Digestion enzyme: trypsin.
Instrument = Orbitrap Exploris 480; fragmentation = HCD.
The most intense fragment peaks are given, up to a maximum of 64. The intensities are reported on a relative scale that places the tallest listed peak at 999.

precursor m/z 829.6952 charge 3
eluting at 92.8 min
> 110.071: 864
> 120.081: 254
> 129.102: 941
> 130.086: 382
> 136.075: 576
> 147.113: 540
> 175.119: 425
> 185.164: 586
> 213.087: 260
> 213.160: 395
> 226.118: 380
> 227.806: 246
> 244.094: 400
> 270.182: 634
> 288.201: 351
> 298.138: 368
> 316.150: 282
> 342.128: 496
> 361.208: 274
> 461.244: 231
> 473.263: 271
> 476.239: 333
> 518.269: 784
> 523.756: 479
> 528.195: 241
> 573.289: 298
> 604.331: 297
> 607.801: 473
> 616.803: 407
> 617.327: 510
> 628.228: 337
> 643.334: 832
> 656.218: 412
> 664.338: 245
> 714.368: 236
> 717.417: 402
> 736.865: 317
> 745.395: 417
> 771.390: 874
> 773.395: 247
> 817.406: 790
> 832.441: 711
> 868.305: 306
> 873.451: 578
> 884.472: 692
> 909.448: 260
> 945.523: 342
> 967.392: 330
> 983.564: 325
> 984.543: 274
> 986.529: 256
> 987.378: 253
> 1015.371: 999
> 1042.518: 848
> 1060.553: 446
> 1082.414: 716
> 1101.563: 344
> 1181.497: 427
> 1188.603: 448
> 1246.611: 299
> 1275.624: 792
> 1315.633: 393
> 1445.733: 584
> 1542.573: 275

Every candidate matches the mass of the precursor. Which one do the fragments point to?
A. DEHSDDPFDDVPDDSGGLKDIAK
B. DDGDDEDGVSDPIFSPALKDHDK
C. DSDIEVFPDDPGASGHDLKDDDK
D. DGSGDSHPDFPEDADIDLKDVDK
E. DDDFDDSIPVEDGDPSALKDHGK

Candidate D.

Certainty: 0.99
Peak identities:
ion	m/z
imm(H)	110.071
imm(F)	120.081
y1-H2O	129.102
y1-NH3	130.086
y1	147.113
int. PED	342.128
y3	361.208
y8++	473.263
y4	476.239
int. PEDAD	528.195
y5	604.331
a7	628.228
b7	656.218
y6	717.417
y13++	736.865
y7	832.441
b9	868.305
y8	945.523
a10	987.378
b10	1015.371
y9	1060.553
y11	1246.611
b15	1542.573